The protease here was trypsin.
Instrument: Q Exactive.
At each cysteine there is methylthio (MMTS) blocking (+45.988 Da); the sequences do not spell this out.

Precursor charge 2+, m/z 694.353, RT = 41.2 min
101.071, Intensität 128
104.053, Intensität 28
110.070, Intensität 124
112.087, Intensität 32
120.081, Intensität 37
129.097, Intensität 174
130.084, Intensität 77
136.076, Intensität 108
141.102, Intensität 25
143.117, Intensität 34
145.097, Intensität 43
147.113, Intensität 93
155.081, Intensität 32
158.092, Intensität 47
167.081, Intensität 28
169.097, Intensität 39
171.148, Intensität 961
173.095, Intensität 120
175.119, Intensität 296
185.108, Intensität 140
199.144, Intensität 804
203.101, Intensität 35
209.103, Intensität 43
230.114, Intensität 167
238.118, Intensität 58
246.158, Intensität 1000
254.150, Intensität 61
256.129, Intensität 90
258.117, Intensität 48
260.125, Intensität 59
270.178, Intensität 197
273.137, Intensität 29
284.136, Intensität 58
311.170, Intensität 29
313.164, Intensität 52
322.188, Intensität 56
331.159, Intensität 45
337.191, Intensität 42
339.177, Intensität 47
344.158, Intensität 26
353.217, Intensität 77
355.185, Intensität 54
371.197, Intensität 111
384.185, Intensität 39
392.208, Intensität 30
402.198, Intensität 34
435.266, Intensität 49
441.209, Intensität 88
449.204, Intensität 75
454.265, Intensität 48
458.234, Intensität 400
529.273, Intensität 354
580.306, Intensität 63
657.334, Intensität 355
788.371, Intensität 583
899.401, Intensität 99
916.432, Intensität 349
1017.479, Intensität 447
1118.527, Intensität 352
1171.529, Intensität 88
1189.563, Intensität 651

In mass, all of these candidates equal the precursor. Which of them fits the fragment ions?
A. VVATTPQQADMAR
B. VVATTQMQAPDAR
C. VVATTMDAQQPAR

Which one? B, VVATTQMQAPDAR. Matched fragment ions of the b and y series: 8 for A, 12 for B and 8 for C.

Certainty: secure
Explained peaks:
101.07  immonium Q
104.05  immonium M
112.09  immonium R-NH3
141.10  int. AP-CO
158.09  y1-NH3
169.10  int. AP
171.15  a2
175.12  y1
199.14  b2
203.10  int. TT
230.11  int. TQ
246.16  y2
270.18  b3
331.16  int. TTQ
344.16  y3-NH3
353.22  b4-H2O
402.20  int. ATTQ
441.21  y4-NH3
454.27  b5-H2O
458.23  y4
529.27  y5
657.33  y6
788.37  y7
899.40  y8-NH3
916.43  y8
1017.48  y9
1118.53  y10
1189.56  y11